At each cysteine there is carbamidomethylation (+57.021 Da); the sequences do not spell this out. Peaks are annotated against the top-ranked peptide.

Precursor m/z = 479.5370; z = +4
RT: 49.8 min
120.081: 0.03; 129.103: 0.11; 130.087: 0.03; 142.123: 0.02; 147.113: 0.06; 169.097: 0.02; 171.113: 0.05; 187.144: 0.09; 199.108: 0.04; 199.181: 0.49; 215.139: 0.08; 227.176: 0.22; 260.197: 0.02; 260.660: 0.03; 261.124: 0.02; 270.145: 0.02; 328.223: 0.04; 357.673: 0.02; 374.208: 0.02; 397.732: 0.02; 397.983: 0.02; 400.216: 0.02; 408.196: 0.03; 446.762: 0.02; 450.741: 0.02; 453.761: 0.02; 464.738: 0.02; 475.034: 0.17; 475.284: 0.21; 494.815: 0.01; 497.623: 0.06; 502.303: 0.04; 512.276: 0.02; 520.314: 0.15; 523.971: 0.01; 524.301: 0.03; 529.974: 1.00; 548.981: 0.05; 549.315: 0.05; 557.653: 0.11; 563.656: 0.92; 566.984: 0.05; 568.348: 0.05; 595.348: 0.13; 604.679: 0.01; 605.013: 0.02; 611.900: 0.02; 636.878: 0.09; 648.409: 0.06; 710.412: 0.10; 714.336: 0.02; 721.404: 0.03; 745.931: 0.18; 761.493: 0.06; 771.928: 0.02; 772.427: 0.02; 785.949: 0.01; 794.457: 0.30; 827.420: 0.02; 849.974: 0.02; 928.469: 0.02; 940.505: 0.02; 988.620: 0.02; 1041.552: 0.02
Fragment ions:
120.081,imm. F
129.103,y1-H2O+
130.087,y1-NH3+
147.113,y1+
169.097,internal PA
171.113,internal TP-CO
187.144,internal LT-CO
199.108,internal TP
199.181,a2+
215.139,internal LT
227.176,b2+
260.197,y2+
260.660,y4++
261.124,internal PY
270.145,internal TPA
328.223,b3+
374.208,internal PYI
397.732,y13++++
397.983,y13++++ isotope
475.034,precursor-H2O++++
475.284,precursor-NH3++++
494.815,y8++
497.623,y12+++
502.303,y4-H2O+
512.276,b9-H2O++
520.314,y4+
529.974,y13+++
563.656,y14+++
568.348,y9++
636.878,y10++
648.409,y5+
710.412,y11++
714.336,internal PAFHFN
745.931,y12++
761.493,y6+
785.949,y13-NH3++
794.457,y13++
988.620,y8+
1041.552,b9+
Shortlist:
* LLTPAFHFNILKPYIK - 99%
Calculated mass: 1914.1131 Da
Error: +3.0 ppm
Intensity explained: 86%
Cleavages seen: 13 of 15

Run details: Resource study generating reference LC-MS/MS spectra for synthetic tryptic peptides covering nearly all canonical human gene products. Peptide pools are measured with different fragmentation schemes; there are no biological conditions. Conditions of this sample: run type: standard. MS/MS fragmentation: HCD. These are synthetic peptides, not a digest.